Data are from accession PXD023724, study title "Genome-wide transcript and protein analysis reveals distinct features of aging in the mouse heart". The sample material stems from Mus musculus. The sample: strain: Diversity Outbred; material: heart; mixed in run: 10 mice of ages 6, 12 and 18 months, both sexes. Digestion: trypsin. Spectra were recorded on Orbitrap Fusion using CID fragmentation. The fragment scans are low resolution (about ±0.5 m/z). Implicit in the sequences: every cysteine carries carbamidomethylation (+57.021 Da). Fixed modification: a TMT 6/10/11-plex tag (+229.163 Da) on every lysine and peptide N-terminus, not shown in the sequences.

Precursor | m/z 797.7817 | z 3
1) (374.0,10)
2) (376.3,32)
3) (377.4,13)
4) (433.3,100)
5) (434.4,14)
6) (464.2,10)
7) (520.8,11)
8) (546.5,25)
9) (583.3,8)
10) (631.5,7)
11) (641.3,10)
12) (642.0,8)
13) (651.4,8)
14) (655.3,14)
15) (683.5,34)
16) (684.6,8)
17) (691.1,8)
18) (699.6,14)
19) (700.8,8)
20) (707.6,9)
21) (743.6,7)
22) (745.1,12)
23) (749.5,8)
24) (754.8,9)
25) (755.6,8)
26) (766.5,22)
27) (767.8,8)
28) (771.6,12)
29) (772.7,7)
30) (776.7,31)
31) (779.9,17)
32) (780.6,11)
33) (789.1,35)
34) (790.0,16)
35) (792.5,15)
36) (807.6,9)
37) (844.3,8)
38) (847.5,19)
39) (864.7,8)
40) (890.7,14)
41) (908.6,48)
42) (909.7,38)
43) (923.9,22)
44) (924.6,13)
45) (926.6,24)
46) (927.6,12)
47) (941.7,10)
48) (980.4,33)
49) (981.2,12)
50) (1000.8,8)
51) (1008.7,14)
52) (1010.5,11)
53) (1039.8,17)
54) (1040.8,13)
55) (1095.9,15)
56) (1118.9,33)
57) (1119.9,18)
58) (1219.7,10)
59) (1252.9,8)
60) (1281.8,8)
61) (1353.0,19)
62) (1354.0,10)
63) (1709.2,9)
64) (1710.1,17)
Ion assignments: y1 (376.3) | y2 (433.3) | y2 isotope (434.4) | y3 (546.5) | b9(2+) (641.3) | y4 (683.5) | y4 isotope (684.6) | y5-H2O (780.6) | b5 (807.6) | b6 (908.6) | b14(2+) (923.9) | y6 (926.6) | y6 isotope (927.6) | b15(2+) (980.4) | b16(2+) (1008.7) | y7 (1039.8) | y7 isotope (1040.8) | b8 (1118.9) | b8 isotope (1119.9) | b9 (1281.8)
Candidate sequences:
* SLFETTPLYAIQDHLGK [confident]
Modified residues: only the fixed ones
Elemental formula: C105[13C]8H177N23[15N]2O31
Error: -0.8 ppm
Cleavages seen: 10 of 16
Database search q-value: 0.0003
Source protein: Xin actin-binding repeat-containing protein 2 (Xirp2, Q4U4S6)
Location: 753-769